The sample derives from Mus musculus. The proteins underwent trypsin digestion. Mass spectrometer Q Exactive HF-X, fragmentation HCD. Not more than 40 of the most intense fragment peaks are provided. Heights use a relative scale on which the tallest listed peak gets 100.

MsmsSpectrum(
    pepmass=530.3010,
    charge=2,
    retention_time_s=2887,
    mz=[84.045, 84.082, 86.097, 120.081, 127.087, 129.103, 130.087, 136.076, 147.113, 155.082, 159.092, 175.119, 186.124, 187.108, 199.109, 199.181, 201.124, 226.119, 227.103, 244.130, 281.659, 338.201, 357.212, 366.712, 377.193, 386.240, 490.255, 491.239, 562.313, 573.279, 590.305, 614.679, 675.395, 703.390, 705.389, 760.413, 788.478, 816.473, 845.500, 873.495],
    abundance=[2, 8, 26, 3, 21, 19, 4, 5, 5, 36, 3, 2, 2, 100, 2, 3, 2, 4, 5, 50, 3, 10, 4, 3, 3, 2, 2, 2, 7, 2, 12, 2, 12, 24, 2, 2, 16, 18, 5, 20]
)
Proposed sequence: GYRNVIIGPA
Confidence: confident
Modifications: none
Formula: C48H78N14O13
Monoisotopic mass: 1058.5873 Da
Precursor error: +0.2 ppm
Bonds covered: 6 of 9
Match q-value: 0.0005
Source protein: Protein-glutamine gamma-glutamyltransferase 2 (Tgm2, P21981)
Residues: 677-686
Residues whose order the peaks leave open: G1-R3, P9-A10
Ions assigned: imm L/I 86.097, internal GP-CO 127.087, imm Y 136.076, internal GP 155.082, y(2) 187.108, y(3)-H2O 226.119, y(3) 244.130, y(4) 357.212, b(3) 377.193, b(4) 491.239, a(5) 562.313, b(5)-NH3 573.279, b(5) 590.305, a(6) 675.395, b(6) 703.390, a(7) 788.478, b(7) 816.473, a(8) 845.500, b(8) 873.495